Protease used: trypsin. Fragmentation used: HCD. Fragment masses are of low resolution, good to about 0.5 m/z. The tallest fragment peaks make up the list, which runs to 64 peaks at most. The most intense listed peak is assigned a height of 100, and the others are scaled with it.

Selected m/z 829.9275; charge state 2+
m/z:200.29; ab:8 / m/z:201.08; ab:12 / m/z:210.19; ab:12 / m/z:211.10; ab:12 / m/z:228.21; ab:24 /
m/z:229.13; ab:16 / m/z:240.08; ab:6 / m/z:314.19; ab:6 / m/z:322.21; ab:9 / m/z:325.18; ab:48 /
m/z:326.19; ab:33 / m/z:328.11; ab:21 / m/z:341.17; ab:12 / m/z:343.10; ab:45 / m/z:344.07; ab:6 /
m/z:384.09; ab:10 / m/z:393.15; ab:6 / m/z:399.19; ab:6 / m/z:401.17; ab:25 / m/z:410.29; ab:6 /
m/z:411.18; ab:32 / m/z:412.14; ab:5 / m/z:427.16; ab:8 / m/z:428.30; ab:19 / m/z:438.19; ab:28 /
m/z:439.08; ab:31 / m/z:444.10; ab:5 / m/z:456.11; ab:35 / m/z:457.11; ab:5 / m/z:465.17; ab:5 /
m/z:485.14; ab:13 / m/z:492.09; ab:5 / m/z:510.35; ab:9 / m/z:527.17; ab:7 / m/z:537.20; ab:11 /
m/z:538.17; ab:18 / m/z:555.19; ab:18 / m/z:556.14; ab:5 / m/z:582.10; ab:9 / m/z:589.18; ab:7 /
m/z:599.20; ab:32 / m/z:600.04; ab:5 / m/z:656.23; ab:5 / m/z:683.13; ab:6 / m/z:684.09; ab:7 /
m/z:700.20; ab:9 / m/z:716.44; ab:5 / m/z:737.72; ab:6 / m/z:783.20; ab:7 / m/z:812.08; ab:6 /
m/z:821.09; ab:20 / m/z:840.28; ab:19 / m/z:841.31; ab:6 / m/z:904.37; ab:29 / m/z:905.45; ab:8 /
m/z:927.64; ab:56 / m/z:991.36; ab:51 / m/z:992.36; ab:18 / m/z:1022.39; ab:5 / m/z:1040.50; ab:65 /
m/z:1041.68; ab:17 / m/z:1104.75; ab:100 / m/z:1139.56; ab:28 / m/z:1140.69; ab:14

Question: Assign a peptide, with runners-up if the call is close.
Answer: {"QVDLVLSGM(ox)TPTPER": 0.99}

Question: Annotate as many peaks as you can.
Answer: 1104.75 -> y10, 991.36 -> y9, 325.18 -> b3-18, 343.10 -> b3, 456.11 -> b4, 599.20 -> y5, 439.08 -> b4-17, 904.37 -> y8, 1139.56 -> b11-18, 438.19 -> b4-18, 401.17 -> y3, 228.21 -> b2, 821.09 -> p-18^2, 428.30 -> a4, 992.36 -> y9 13C, 538.17 -> b5-17, 555.19 -> b5, 1140.69 -> b11-18 13C, 485.14 -> y4-17, 210.19 -> b2-18, 537.20 -> b5-18, 384.09 -> y3-17, 700.20 -> y6, 905.45 -> y8 13C, 527.17 -> a5, 683.13 -> y6-17, 600.04 -> y5 13C, 457.11 -> b4 13C, 716.44 -> y13^2, 556.14 -> b5 13C